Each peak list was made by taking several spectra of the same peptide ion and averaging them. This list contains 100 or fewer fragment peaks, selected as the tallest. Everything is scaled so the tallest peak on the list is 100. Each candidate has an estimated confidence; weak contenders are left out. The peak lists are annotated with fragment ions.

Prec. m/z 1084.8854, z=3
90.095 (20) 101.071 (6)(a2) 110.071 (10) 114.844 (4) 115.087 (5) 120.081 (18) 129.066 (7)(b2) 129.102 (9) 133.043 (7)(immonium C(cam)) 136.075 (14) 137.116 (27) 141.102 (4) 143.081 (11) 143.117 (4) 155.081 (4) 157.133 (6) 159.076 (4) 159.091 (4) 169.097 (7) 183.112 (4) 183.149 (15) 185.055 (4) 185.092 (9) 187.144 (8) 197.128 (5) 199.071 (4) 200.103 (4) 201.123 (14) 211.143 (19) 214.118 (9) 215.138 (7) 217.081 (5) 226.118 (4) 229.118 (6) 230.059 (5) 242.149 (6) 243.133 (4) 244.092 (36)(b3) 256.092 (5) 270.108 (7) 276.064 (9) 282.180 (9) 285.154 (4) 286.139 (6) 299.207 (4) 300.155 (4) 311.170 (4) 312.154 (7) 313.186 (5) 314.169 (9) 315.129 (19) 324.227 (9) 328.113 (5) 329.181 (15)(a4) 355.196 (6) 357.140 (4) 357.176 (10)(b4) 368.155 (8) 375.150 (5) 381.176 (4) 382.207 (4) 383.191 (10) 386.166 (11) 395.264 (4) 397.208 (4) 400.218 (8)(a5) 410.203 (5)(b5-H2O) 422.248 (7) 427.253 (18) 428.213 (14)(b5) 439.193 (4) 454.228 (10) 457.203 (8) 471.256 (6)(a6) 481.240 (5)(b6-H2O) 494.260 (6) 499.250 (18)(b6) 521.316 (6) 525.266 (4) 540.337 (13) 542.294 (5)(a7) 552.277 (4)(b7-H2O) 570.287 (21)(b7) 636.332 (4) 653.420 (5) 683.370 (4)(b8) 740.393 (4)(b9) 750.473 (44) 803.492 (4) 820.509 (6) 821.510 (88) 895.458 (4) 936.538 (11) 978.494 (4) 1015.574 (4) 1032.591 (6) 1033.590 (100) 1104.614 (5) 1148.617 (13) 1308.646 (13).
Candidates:
#1 AGDIAAAIGLK[Carbamidomethyl]DVTTGDT[Carbamidomethyl]LC[Carbamidomethyl]DPDAPIILER[Carbamidomethyl] (0.40)
#2 AGDIAAAIGLKDVTTGDT[Carbamidomethyl]LC[Carbamidomethyl]D[Carbamidomethyl]PDAPIILER[Carbamidomethyl] (0.10)
#3 AGDIAAAIGLKDVTTGDT[Carbamidomethyl]LC[Carbamidomethyl]DPD[Carbamidomethyl]APIILER[Carbamidomethyl] (0.10)
#4 AGDIAAAIGLKDVTTGDT[Carbamidomethyl]LC[Carbamidomethyl]DPDAPIILE[Carbamidomethyl]R[Carbamidomethyl] (0.10)

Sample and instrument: organism=Escherichia coli. For these spectra the fragmentation method was HCD.